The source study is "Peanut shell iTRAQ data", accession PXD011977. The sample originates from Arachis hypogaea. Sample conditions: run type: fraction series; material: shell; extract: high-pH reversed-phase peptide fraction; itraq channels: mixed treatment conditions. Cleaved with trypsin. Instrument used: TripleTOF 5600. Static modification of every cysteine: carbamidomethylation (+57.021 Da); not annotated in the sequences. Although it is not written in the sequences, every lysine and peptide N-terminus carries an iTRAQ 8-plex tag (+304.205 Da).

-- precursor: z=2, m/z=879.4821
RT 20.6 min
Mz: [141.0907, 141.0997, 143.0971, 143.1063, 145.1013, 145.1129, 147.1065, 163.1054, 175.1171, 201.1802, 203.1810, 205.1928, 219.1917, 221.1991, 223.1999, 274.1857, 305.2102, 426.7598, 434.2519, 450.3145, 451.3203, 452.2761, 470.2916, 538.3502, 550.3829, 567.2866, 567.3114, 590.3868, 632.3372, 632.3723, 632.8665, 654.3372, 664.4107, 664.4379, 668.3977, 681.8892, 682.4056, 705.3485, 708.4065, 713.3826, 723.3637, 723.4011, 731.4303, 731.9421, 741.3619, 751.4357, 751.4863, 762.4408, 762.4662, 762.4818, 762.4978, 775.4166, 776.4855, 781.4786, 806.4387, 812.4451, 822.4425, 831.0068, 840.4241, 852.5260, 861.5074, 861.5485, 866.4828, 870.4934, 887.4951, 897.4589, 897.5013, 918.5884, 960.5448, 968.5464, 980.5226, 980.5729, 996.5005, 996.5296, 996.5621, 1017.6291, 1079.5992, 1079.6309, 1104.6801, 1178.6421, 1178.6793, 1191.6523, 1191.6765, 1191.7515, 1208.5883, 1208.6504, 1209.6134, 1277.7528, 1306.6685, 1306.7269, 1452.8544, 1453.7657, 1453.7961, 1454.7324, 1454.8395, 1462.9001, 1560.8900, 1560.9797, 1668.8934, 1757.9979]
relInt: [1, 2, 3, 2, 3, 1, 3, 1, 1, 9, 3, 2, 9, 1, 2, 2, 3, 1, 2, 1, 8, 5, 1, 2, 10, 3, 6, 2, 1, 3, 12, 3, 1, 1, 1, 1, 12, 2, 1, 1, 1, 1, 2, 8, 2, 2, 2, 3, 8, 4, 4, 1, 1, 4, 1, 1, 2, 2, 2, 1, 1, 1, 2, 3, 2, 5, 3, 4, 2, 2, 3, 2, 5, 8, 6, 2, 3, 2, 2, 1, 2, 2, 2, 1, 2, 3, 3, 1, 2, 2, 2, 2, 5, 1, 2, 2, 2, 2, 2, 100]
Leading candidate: FDSSVGVPDVK [firm]
Formula: C65[13C]14H128N18[15N]2O24
Monoisotopic mass: 1756.9821 Da
Mass error: -18.4 ppm
Intensity explained: 20%
Observed mass: 1756.950 Da
Peak identities:
ion	m/z
tag ion	305.2102
y1	451.3203
b1	452.2761
y2	550.3829
b2	567.3114
b3	654.3372
b4-H2O	723.3637
b4	741.3619
y4	762.4662
a5	812.4451
b5-H2O	822.4425
b5	840.4241
y5	861.5485
p-H2O++	870.4934
b6	897.4589
b7	996.5296
y7	1017.6291
y9	1191.6765
b9	1208.5883
y10	1306.7269